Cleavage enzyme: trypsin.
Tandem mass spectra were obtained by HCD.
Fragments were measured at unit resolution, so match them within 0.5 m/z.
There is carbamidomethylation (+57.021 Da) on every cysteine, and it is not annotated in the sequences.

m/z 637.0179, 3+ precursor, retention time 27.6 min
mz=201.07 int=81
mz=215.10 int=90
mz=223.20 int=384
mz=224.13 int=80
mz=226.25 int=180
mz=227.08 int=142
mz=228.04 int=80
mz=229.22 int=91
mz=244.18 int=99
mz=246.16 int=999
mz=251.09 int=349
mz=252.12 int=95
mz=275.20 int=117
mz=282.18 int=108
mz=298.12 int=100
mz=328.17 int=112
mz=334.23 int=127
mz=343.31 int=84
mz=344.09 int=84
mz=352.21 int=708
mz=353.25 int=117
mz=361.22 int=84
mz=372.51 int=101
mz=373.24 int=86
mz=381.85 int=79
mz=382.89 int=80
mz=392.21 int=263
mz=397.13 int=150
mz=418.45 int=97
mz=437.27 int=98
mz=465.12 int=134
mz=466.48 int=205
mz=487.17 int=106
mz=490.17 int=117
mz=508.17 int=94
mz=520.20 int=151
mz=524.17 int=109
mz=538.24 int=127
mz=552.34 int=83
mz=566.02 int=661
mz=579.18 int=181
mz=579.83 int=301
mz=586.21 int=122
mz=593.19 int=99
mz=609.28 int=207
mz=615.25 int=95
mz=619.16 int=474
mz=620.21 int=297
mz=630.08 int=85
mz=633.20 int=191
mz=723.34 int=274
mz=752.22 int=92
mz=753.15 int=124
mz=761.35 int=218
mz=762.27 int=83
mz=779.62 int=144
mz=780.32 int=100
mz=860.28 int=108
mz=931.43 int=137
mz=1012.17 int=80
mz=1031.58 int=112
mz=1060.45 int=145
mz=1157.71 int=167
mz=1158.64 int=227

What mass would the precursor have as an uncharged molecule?
The m/z less the proton mass (1.00728), all multiplied by 3, is 1908.032 Da.

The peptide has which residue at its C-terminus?
Lysine, written K.

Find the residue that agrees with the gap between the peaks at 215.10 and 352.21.
Here the gap is 137.11, a match for histidine (H) with its residue mass of 137.06.

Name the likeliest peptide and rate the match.
* TLHISVTPEAVKDENKK (99%)

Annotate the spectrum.
275.20  y2
633.20  y5
761.35  y6
860.28  y7
931.43  y8
466.48  y8(2+)
1060.45  y9
579.18  y10(2+)
723.34  y13(2+)
779.62  y14(2+)
520.20  y14(3+)
215.10  b2
352.21  b3
465.12  b4
552.34  b5
490.17  b9(2+)
615.25  y5-H2O
566.02  b11-H2O(2+) or y15(3+)
353.25  b3 M+1
762.27  y6 M+1

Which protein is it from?
Regulator of sigma-W protease RasP (rasP, O31754), residues 262 to 278.

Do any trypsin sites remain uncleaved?
2 in total, after K12 and K16.

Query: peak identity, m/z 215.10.
The peak at m/z 215.10 comes from b2, that is, the first 2 residues (TL), charge 1+.

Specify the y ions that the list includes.
y2, y5, y6, y7, y8, y9, y10, y13 and y14.